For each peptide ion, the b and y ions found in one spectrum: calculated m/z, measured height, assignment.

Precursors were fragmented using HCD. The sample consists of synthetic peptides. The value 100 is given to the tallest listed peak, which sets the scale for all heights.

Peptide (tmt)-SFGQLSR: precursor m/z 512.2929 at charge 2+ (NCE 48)
175.119 100 y1
262.151 18 y2
317.202 46 b1
375.235 8 y3
464.271 30 b2
521.292 50 b3
560.315 9 y5
649.351 42 b4
707.383 6 y6
762.435 3 b5

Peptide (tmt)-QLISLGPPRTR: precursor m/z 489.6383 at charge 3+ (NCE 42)
175.119 32 y1
265.164 3 y4^2
276.167 9 y2
313.690 17 y5^2
342.201 18 y6^2
358.229 100 b1
398.743 7 y7^2
442.259 11 y8^2
471.313 99 b2
498.801 8 y9^2
529.320 9 y4
555.343 12 y10^2
584.397 35 b3
596.374 2 b9^2
626.373 11 y5
646.898 3 b10^2
671.429 37 b4
683.395 14 y6
784.513 2 b5
796.479 4 y7
841.534 10 b6
883.511 8 y8
996.595 3 y9
1109.679 2 y10

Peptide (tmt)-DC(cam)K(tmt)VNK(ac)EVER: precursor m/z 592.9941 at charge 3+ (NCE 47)
175.119 100 y1
304.162 7 y2
345.197 34 b1
403.230 26 y3
431.746 16 b3^2
481.281 13 b4^2
505.228 9 b2
532.273 11 y4
538.302 34 b5^2
623.355 22 b6^2
687.876 15 b7^2
702.378 11 y5
716.893 13 y9^2
737.410 2 b8^2
801.932 4 b9^2
816.421 22 y6
915.489 12 y7
1075.597 3 b5

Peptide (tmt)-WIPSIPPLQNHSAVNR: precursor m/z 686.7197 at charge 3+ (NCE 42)
175.119 15 y1
289.162 5 y2
342.183 2 y6^2
399.204 2 y7^2
416.250 75 b1
459.267 9 y4
463.234 2 y8^2
519.776 5 y9^2
529.334 100 b2
546.299 26 y5
568.302 14 y10^2
616.828 19 y11^2
626.386 4 b3
683.358 15 y6
713.418 59 b4
797.401 17 y7
826.502 22 b5
925.460 13 y8
1038.544 8 y9
1135.597 20 y10
1232.649 10 y11

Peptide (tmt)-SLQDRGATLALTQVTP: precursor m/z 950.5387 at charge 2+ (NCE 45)
116.071 63 y1
217.118 31 y2
317.202 32 b1
430.286 19 b2
529.793 32 b8^2
558.345 21 b3
586.335 55 b9^2
621.854 100 b10^2
673.372 47 b4
678.396 35 b11^2
728.920 12 b12^2
729.414 6 y7
792.949 7 b13^2
829.473 7 b5
886.494 2 b6
957.531 1 b7
1058.579 6 b8
1171.663 9 b9
1227.706 2 y12
1242.700 14 b10
1355.784 5 b11
1456.832 3 b12

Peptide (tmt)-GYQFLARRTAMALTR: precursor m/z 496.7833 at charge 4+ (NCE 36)
175.119 79 y1
276.167 21 y2
287.192 14 b1
389.251 43 y3
407.907 14 b8^3
441.589 7 b9^3
450.255 64 b2
460.288 79 y4
465.268 7 b10^3
508.948 14 b11^3
532.627 43 b12^3
533.306 21 b7^2
570.322 36 b13^3
573.830 7 y10^2
578.314 100 b3
591.328 36 y5
604.005 29 b14^3
662.365 21 y6
697.399 7 b10^2
725.382 43 b4
763.413 14 y7

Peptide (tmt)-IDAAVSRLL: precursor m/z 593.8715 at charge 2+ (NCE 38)
132.102 20 y1
245.186 13 y2
343.254 40 b1
401.287 4 y3
458.281 79 b2
471.782 100 b7^2
488.319 7 y4
528.324 17 b8^2
529.318 21 b3
587.388 5 y5
600.355 90 b4
658.425 12 y6
699.424 57 b5
729.462 87 y7
786.456 14 b6
844.489 42 y8